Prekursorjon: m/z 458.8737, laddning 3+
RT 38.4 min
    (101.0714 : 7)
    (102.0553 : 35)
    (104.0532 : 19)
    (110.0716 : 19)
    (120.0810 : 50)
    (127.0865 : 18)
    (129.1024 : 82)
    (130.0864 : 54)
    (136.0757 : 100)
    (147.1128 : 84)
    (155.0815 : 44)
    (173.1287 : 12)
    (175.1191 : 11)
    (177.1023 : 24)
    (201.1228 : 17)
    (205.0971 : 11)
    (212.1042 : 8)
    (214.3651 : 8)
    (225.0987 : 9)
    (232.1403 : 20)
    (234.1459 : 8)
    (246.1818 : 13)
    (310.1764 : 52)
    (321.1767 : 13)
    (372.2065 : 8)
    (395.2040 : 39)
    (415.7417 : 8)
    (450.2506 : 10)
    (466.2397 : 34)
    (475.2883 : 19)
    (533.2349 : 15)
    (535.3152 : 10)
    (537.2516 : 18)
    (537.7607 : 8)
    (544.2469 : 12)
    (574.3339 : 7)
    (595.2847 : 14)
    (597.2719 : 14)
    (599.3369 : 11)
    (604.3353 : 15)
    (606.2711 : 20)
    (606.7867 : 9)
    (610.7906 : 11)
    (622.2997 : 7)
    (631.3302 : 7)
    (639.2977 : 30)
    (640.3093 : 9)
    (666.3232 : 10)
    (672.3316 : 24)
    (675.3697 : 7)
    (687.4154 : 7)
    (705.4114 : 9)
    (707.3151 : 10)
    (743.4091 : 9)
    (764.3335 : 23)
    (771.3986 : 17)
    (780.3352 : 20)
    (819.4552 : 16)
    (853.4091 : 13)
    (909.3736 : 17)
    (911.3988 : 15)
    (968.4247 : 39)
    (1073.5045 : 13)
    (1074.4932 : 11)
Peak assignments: 102.0553 E immonium, 136.0757 Y immonium, 175.1191 y1, 232.1403 y2, 395.2040 y3, 466.2397 y4, 595.2847 y5, 597.2719 y10-H2O++, 606.2711 y10++, 780.3352 b6, 909.3736 b7
Likeliest peptide: YDRICEEAYGR
Estimated probability: 90%
Alternative assignments: n/a
Mods: none
Monoisotopic mass: 1373.6034 Da
Mass error: -3.0 ppm
Explained intensity: 25%
Bond coverage: 6 of 10
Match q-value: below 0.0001
Taxon: Mus musculus
Order not fixed by the main ion series: D2-E6

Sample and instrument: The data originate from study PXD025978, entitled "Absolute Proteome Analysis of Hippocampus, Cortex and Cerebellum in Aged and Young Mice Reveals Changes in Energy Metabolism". The sample material stems from Mus musculus. The sample: strain: C57BL/10J; extract: SDS lysate, MED FASP LysC and trypsin digest. The protease here was trypsin. The instrument was Q Exactive HF, and the fragmentation method was HCD.